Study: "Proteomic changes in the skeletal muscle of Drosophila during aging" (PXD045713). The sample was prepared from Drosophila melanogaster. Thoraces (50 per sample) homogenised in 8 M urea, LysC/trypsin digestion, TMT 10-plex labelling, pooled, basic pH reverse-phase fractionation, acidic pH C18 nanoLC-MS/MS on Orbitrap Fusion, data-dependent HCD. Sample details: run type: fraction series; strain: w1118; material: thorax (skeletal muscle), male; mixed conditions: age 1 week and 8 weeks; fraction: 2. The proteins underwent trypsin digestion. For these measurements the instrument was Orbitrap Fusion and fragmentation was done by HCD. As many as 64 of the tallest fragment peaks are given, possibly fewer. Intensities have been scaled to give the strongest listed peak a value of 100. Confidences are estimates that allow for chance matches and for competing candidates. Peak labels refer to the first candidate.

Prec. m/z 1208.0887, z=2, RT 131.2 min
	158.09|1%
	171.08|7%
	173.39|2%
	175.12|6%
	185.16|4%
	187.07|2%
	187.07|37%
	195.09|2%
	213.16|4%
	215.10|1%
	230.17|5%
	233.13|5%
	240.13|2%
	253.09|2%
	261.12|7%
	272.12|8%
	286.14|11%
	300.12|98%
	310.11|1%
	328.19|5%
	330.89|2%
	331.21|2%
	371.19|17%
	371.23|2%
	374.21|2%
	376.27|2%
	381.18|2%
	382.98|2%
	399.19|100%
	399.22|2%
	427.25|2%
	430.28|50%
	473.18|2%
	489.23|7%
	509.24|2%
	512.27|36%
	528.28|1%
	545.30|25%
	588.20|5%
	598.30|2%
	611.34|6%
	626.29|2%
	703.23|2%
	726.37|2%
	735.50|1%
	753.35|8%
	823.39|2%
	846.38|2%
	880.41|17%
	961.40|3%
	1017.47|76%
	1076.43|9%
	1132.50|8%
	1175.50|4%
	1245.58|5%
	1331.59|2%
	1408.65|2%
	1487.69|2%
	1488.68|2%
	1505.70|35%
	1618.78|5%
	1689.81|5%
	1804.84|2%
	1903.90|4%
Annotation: 175.12 [y1]; 331.21 [y3]; 430.28 [y4]; 545.30 [y5]; 823.39 [y7]; 880.41 [y8]; 1017.47 [y9]; 1132.50 [y10]; 1245.58 [y11]; 1408.65 [y12]; 1505.70 [y13]; 753.35 [y13++]; 1618.78 [y14]; 1689.81 [y15]; 1804.84 [y16]; 1903.90 [y17]; 171.08 [b2]; 300.12 [b3]; 399.19 [b4]; 512.27 [b5]; 611.34 [b6]; 726.37 [b7]; 158.09 [y1-NH3]; 528.28 [y5-NH3]; 1487.69 [y13-H2O]; 1488.68 [y13-NH3]; 381.18 [b4-H2O]; 272.12 [a3]; 371.19 [a4]; 185.16 [int. VI-CO]; 187.07 [int. GE]; 195.09 [int. HG]; 213.16 [int. VI]; 215.10 [int. VD]; 233.13 [int. PY-CO]; 253.09 [int. DH]; 261.12 [int. PY]; 286.14 [int. GEV]; 310.11 [int. DHG]; 328.19 [int. IVD]; 374.21 [int. LPY]; 399.22 [int. GEVI]; 427.25 [int. VIVD]; 473.18 [int. DHGY]; 489.23 [int. PYID]; 626.29 [int. PYIDH]
What it could be:
1) (+42.01)-AGEVIVDALPYIDHGYDDVGVR (confidence 0.99)
Modifications: acetylation on the N-terminus; Mass error: -5.2 ppm; Bond coverage: 18 of 21; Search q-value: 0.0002; Species: Drosophila melanogaster